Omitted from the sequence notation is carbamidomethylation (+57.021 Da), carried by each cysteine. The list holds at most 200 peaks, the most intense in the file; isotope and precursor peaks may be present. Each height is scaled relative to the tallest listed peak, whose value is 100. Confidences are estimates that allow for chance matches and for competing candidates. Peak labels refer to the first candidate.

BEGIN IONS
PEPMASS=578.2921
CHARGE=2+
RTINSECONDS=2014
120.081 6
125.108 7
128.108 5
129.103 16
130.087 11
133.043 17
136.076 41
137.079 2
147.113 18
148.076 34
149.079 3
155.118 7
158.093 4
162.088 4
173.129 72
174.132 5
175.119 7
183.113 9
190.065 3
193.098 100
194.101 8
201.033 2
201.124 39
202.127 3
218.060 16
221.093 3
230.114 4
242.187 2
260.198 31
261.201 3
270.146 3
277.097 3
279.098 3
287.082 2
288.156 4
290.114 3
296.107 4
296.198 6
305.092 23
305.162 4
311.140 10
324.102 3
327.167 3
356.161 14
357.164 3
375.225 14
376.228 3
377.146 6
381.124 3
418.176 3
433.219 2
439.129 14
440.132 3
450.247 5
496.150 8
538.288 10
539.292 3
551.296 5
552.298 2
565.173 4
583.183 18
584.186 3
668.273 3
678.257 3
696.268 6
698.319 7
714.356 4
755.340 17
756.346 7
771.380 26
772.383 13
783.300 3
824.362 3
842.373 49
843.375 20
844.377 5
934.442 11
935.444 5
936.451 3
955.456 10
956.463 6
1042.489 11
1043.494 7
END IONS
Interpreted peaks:
  147.113 y1 +K
  260.198 y2 +L
  375.225 y3 +D
  538.288 y4 +Y
  698.319 y5 +C
  755.340 y6 +G
  842.373 y7 +S
  955.456 y8 +I
  1042.489 y9 +S
  201.124 b2 +LS
  129.103 y1-H2O
  130.087 y1-NH3
  242.187 y2-H2O
  824.362 y7-H2O
  183.113 b2-H2O
  296.198 b3-H2O
  173.129 a2
  190.065 internal GC-CO
  218.060 internal GC
  270.146 internal SIS-H2O
  279.098 internal YD
  287.082 internal SGC-H2O
  288.156 internal SIS
  296.107 internal CY-CO
  305.092 internal SGC
  324.102 internal CY
  381.124 internal GCY
  418.176 internal ISGC
  439.129 internal CYD
  496.150 internal GCYD
  133.043 imm C(cam)
  136.076 imm Y
  137.079 imm Y+i
  174.132 a2+i
  202.127 b2+i
  261.201 y2+i
  376.228 y3+i
  440.132 internal CYD+i
  539.292 y4+i
  756.346 y6+i
  843.375 y7+i
  844.377 y7+2i
  956.463 y8+i
  1043.494 y9+i
Peptide matches:
- LSISGCYDLK	confident
Error: +4.7 ppm | Backbone bonds with an ion: 9 of 9 | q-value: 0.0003 | Precursor neutral mass: 1154.570 Da

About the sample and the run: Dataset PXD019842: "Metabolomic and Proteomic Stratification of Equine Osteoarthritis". Species sampled: Equus caballus. Experimental condition: material: synovial fluid; extract: native (no depletion). The enzyme used for digestion was trypsin. These spectra were measured on Q Exactive.